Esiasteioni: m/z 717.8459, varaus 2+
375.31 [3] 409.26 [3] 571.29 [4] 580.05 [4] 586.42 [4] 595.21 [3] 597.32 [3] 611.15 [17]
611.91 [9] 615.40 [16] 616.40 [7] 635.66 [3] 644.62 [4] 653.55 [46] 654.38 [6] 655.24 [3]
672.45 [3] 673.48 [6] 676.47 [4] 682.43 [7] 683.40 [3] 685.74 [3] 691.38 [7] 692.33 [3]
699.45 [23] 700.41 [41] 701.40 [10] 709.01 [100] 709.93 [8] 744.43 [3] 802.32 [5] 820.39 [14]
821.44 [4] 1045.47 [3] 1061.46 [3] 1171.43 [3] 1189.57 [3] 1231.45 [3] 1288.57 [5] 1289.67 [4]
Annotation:
| m/z | ion |
|---|---|
| 615.40 | y6 |
| 744.43 | y7 |
| 580.05 | y10^2 |
| 653.55 | y11^2 |
| 691.38 | b5 |
| 820.39 | b6 |
| 1045.47 | b8 |
| 1189.57 | b10 |
| 1288.57 | b11 |
| 597.32 | y6-18 |
| 673.48 | b5-18 |
| 802.32 | b6-18 |
| 709.01 | parent-18^2 |
| 616.40 | y6+i |
| 692.33 | b5+i |
| 821.44 | b6+i |
| 1289.67 | b11+i |
Putative peptide: EFREEEPQGSVK
Confidence in the match: 99%
Modifications: none | Elemental formula: C61H95N17O23 | Theoretical neutral mass: 1433.6787 Da | Precursor error: -1.0 ppm | Intensity explained: 58% | Measured neutral mass: 1433.677 Da

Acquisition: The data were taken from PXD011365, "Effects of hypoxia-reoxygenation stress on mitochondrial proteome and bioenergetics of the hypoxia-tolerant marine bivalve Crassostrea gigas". The sample originates from Magallana gigas. The digesting enzyme was trypsin. Fragments were measured at unit resolution, so match them within 0.5 m/z.